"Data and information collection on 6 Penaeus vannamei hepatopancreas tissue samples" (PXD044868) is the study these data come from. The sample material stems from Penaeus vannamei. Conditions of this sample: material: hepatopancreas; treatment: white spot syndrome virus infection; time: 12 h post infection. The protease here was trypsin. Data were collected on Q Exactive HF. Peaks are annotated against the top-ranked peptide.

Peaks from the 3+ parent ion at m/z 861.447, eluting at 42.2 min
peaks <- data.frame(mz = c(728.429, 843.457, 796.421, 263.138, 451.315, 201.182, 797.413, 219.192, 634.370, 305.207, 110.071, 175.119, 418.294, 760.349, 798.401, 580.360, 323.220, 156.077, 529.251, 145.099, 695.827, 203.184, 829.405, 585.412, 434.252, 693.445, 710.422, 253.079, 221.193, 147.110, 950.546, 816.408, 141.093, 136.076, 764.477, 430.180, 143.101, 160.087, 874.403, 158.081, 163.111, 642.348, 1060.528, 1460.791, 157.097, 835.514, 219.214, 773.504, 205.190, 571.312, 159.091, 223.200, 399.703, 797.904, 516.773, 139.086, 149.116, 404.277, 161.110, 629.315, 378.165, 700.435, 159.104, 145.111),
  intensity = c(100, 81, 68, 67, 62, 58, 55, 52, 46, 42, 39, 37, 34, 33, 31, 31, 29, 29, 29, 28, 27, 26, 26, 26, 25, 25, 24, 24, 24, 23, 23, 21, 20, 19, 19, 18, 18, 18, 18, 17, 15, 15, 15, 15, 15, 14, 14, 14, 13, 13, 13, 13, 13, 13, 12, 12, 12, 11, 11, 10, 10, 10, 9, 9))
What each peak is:
y1 451.315
y2 580.360
y3 693.445
y4 764.477
y5 835.514
y6 950.546
b1 434.252
b2 571.312
b3 642.348
b5 816.408
b7 1060.528
b10(2+) 695.827
b11(2+) 760.349
b13(2+) 874.403
b5-H2O 798.401
b5-H2O(2+) 399.703
b9-H2O(2+) 629.315
immonium H 110.071
ID: [iTRAQ8plex]-EHASSPFSQDEIDAALEK[iTRAQ8plex]
Confidence: very strong, 99%
Other candidates: nothing close
Elemental formula: C98[13C]14H176N28[15N]2O39
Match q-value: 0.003
Source protein: DNA replication licensing factor MCM3 (C7M84_014359, A0A423STN1)
Residues: 758-775